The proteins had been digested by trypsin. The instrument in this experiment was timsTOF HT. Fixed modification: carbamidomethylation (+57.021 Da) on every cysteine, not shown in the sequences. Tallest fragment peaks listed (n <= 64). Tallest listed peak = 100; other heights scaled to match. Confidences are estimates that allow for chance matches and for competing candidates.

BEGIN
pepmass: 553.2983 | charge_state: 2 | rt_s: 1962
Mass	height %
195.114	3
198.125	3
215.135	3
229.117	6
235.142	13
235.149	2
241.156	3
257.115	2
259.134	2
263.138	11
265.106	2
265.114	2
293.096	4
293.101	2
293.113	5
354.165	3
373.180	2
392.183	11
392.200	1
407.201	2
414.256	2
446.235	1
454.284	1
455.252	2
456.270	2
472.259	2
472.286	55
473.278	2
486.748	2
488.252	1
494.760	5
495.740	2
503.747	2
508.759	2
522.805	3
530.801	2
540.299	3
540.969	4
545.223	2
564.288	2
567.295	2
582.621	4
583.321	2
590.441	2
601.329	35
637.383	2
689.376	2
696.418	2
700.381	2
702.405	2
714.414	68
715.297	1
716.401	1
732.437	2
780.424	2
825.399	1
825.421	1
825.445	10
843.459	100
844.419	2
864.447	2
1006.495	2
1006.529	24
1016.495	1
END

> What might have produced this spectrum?
VYEIEPVTR 0.99

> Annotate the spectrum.
472.286 = y4, 601.329 = y5 +E, 714.414 = y6 +I, 843.459 = y7 +E, 1006.529 = y8 +Y, 263.138 = b2 +VY, 392.183 = b3 +E, 454.284 = y4-18, 583.321 = y5-18, 825.445 = y7-18, 494.760 = y8-18(2+), 235.142 = a2, 293.113 = int. YE

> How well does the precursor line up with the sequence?
Using the theoretical m/z of 553.2980, one obtains an error of +0.5 ppm.

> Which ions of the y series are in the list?
y4, y5, y6, y7 and y8.

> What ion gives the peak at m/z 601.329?
m/z 601.329 represents y5, namely the last 5 residues (EPVTR), charge 1+.

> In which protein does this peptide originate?
F420-non-reducing hydrogenase vhc subunit A (NEF87_001639, A0ABY6HPB6), residues 6 to 14.